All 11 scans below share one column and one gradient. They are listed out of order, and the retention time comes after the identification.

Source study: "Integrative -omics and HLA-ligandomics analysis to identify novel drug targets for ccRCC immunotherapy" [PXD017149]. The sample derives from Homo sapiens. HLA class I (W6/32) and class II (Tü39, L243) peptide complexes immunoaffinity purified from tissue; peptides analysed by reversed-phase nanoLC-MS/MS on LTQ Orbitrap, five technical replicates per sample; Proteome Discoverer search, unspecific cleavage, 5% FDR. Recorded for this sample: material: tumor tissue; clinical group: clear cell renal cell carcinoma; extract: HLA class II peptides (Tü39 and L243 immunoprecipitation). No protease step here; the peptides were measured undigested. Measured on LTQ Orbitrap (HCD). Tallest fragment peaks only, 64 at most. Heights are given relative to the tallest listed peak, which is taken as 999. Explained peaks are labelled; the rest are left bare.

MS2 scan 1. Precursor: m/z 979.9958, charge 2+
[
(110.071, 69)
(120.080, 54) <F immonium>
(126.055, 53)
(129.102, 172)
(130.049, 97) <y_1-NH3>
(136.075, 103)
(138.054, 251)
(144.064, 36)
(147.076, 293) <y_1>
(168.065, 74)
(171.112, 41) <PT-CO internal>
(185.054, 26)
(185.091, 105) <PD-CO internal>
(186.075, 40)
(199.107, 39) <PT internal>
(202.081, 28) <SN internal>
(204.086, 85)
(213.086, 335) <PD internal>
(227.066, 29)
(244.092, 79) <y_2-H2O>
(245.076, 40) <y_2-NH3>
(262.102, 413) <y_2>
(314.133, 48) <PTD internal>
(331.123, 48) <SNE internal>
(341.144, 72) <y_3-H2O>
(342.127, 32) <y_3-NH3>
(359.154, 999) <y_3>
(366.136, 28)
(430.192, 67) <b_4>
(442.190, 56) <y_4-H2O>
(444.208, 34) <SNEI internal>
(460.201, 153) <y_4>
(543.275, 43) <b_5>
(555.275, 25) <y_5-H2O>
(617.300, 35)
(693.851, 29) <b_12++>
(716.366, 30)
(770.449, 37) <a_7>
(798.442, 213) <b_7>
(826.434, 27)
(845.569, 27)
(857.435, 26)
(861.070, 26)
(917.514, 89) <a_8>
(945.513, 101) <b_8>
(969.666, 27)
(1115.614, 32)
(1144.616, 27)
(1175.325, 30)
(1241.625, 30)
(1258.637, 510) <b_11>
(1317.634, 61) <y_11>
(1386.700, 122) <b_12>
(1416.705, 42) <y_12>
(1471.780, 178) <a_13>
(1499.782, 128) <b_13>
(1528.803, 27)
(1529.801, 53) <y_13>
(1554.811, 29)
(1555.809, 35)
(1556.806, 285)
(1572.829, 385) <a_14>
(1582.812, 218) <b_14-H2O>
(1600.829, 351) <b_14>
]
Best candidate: VSNEIVRFPTDQLTPDQ - confident
Elution time: 62.9 minutes

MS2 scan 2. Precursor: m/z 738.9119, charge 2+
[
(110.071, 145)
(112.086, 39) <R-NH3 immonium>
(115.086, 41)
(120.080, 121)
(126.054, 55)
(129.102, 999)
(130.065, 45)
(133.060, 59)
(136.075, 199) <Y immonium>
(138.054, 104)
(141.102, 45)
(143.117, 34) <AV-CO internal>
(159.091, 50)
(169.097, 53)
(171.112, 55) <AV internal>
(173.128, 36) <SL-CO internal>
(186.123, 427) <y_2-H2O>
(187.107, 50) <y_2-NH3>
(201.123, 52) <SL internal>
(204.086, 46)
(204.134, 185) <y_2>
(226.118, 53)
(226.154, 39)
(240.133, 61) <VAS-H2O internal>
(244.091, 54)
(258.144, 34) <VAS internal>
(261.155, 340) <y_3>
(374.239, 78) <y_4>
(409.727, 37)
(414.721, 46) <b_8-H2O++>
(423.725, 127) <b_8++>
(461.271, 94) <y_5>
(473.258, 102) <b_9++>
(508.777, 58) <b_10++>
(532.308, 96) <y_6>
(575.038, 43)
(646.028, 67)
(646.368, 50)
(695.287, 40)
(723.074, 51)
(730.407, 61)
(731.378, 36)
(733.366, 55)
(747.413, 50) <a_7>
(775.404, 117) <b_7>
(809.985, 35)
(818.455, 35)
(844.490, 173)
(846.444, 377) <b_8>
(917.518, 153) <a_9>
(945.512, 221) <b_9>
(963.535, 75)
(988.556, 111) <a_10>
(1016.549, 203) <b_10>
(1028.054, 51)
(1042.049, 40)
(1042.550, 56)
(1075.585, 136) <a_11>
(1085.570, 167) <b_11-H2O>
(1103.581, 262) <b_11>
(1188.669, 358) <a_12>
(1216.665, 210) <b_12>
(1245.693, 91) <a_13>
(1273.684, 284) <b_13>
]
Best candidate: GPRSYTIAVASLGKG - confident
Elution time: 43.5 minutes

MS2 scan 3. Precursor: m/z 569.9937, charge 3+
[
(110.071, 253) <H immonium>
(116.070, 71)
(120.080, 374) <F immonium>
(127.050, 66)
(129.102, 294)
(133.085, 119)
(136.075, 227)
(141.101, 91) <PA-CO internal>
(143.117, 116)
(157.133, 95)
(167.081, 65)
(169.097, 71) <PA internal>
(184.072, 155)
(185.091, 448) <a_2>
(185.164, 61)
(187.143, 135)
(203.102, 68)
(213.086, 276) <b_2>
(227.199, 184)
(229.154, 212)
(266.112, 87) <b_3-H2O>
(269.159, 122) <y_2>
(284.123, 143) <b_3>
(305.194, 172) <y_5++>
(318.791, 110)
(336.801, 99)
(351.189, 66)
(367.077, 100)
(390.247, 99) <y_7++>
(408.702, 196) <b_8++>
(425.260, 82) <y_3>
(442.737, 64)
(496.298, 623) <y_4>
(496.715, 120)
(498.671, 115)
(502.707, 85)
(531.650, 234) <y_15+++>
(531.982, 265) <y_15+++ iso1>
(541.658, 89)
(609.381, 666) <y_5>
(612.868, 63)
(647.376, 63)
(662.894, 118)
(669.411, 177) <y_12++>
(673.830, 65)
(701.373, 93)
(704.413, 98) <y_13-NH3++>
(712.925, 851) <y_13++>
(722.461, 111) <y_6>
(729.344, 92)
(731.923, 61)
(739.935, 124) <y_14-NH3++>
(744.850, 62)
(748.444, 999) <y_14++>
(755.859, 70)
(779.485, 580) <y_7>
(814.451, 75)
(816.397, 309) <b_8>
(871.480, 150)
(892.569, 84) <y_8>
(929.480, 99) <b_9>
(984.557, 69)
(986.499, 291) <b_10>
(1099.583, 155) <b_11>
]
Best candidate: DPASFRAAIGLLARHL - confident
Elution time: 73.8 minutes

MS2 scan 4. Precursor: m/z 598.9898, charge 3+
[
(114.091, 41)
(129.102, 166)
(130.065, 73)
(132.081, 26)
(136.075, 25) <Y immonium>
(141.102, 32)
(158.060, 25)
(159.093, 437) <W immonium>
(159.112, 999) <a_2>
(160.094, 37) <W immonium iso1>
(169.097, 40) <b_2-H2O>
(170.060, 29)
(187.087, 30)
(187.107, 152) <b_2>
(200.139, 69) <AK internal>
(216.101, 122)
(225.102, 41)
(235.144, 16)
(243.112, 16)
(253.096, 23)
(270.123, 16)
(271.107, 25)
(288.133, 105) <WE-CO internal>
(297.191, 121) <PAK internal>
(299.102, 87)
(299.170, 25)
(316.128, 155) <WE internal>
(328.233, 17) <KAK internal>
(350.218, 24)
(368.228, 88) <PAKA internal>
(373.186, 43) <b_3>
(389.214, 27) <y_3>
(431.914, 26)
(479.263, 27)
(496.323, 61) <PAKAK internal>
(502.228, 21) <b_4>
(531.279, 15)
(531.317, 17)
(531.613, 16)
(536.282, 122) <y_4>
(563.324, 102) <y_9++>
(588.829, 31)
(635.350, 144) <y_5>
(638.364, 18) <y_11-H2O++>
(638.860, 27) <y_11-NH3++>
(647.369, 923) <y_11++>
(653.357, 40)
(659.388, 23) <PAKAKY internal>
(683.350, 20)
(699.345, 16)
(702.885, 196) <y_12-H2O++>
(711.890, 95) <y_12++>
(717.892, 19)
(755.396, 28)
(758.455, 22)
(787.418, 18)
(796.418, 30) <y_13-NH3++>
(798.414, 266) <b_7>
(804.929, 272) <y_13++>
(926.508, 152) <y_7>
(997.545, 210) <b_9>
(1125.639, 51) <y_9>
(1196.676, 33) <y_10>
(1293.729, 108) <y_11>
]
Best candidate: SVWEPAKAKYVFRDV - confident
Elution time: 50.6 minutes

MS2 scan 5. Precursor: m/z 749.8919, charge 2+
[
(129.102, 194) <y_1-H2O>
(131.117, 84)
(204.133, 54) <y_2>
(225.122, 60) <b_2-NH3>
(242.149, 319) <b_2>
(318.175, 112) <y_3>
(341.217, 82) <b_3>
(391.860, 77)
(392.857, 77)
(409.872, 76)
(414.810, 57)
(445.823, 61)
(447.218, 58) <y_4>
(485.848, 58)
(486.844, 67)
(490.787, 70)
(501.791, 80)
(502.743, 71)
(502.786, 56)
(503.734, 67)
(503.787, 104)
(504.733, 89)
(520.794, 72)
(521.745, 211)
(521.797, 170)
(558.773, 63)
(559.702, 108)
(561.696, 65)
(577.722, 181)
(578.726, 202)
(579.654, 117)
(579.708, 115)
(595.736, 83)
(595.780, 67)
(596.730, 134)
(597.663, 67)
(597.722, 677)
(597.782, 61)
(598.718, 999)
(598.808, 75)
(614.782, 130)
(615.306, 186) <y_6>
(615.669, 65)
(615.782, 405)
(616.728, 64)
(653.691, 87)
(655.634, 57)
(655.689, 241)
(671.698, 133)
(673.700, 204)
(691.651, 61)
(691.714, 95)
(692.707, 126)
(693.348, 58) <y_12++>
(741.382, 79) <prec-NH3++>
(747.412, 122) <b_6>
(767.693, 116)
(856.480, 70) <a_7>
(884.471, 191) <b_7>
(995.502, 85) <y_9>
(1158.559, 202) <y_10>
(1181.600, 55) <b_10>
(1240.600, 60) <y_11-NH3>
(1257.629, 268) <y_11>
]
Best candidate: IQVYSRHPAENGK - confident
Elution time: 17.5 minutes

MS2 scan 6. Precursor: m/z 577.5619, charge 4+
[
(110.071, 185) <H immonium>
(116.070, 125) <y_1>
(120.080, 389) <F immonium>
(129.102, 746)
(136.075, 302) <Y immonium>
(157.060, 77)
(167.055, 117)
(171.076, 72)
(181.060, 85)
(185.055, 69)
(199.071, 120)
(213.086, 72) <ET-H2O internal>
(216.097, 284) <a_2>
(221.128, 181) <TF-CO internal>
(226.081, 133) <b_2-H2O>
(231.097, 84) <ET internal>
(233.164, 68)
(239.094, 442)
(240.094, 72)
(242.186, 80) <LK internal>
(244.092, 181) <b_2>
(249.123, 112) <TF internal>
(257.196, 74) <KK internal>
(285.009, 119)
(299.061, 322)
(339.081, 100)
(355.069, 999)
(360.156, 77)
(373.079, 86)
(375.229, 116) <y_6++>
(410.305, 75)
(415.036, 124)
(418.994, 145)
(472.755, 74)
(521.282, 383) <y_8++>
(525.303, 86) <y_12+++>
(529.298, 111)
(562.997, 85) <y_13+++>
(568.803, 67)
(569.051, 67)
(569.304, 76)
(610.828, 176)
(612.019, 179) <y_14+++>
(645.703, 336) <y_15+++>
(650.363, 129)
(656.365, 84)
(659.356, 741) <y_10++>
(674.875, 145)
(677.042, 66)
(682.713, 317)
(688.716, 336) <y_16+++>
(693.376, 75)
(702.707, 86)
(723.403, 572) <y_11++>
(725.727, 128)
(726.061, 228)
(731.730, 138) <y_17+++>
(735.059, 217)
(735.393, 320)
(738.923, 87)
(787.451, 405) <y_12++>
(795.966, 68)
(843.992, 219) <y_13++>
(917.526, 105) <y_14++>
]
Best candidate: NEETFLKKYLYEIARRHP - confident
Elution time: 58.9 minutes

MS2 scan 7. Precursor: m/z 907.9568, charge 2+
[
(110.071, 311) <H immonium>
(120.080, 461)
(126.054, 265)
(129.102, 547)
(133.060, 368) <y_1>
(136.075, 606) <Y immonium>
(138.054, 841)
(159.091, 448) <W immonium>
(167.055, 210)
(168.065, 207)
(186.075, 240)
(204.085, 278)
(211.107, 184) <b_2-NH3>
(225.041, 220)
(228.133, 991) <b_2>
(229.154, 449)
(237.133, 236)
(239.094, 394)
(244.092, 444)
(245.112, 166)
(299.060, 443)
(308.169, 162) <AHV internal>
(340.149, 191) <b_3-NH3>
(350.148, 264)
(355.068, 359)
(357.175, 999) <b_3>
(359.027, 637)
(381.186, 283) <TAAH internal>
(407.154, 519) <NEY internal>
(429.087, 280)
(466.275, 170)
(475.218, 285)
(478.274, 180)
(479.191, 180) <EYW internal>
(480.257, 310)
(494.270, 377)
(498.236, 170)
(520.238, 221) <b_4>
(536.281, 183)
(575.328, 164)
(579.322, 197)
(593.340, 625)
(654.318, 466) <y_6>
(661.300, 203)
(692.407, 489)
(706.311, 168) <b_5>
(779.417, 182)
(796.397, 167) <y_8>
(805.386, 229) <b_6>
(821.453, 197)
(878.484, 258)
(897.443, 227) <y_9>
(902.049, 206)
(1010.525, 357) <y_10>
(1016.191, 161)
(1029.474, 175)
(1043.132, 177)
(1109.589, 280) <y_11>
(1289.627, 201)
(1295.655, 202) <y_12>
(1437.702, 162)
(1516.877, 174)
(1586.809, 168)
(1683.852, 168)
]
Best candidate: INEYWVLTAAHVVEGN - fairly confident; alternatively INEYWVLTAAHVVGEN - doubtful
Two adjacent residues could be the other way round.
Elution time: 79.5 minutes

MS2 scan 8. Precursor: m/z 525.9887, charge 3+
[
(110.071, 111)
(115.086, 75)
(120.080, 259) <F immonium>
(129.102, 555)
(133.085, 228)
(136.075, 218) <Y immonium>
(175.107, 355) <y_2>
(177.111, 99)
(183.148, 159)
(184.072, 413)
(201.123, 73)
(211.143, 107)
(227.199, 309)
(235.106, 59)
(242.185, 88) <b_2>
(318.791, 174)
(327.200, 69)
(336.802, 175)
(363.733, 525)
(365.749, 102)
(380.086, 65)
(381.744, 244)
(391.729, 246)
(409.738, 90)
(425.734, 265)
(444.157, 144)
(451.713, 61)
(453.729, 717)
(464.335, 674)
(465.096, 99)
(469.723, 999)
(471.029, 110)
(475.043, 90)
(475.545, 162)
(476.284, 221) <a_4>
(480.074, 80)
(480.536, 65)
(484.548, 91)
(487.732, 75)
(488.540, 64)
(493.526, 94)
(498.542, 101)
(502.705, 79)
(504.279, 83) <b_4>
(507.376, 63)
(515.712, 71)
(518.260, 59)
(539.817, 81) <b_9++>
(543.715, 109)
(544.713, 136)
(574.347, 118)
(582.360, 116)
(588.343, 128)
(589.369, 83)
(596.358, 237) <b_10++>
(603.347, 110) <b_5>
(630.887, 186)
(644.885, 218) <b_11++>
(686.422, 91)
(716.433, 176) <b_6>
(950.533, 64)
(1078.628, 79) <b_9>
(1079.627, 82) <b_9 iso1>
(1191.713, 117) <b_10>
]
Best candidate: IKDFVLKYALPLVG - confident
Elution time: 75.3 minutes

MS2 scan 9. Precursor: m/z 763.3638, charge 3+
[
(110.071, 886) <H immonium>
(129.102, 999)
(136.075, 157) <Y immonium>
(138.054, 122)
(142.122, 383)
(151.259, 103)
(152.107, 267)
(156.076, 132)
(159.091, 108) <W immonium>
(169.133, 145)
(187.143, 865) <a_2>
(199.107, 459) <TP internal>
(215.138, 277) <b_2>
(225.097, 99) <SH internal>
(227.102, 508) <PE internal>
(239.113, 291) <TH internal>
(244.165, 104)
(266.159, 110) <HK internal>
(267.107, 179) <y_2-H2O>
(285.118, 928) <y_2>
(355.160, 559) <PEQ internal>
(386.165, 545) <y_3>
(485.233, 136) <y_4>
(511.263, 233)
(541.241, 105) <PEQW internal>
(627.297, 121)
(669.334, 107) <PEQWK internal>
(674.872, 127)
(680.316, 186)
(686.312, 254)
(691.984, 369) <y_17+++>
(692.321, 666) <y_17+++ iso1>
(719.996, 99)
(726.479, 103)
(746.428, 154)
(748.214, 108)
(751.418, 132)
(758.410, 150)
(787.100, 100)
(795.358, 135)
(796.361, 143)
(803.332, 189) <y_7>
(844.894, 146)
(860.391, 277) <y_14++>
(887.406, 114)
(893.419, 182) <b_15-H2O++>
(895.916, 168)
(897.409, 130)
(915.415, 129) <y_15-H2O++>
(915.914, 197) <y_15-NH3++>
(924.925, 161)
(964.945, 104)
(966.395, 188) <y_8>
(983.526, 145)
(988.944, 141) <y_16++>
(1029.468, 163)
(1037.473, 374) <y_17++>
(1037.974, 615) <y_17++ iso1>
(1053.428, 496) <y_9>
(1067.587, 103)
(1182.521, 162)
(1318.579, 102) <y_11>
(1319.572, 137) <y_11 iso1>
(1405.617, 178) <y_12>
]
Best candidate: LTPEQWKSHKSYSCQVTHE - confident
Elution time: 31.9 minutes

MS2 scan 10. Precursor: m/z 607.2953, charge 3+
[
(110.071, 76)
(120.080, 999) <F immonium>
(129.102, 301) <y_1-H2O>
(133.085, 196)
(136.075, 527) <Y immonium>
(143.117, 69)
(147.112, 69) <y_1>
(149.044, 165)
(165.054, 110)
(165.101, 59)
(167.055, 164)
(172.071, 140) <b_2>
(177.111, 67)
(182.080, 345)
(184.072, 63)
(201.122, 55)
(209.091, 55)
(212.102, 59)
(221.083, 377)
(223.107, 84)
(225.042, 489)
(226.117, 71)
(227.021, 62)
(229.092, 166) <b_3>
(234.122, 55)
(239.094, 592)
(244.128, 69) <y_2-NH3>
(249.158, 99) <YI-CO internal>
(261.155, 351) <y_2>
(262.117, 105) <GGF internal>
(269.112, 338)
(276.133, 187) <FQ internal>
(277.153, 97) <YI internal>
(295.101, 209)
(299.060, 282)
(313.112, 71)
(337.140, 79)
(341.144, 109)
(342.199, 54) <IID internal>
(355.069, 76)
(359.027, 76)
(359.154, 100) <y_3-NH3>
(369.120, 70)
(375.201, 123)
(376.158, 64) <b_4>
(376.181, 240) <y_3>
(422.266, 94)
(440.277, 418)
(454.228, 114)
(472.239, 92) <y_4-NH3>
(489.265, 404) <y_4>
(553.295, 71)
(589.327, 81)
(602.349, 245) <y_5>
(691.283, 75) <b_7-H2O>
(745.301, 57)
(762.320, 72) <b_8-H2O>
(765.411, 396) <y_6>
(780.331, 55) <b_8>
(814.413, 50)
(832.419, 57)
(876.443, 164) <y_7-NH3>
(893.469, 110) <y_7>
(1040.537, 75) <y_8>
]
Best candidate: NGGFMTTAFQYIIDNK - confident
Elution time: 82.6 minutes

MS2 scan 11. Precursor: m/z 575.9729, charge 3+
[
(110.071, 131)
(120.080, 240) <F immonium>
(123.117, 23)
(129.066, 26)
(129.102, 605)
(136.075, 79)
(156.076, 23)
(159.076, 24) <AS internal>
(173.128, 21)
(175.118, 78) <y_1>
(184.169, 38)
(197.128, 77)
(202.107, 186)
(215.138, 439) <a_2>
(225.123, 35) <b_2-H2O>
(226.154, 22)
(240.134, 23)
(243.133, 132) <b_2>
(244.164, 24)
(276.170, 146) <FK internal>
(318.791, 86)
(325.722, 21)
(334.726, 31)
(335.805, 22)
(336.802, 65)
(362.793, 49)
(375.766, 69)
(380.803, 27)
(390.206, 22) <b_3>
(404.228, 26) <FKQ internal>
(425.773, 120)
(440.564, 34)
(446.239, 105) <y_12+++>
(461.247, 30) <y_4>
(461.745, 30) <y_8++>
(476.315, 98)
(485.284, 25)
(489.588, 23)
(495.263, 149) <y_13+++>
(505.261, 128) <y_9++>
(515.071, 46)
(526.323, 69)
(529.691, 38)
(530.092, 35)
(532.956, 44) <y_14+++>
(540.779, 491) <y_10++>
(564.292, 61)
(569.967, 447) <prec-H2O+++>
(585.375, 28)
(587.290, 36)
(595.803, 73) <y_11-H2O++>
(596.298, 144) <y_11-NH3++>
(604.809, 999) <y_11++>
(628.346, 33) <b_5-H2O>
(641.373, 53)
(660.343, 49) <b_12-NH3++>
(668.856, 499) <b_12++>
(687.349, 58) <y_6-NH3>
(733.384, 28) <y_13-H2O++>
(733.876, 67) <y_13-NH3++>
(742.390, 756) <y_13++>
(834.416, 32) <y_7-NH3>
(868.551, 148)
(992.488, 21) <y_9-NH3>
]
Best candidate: EIFKQASAFSRASQR - confident
Elution time: 34.7 minutes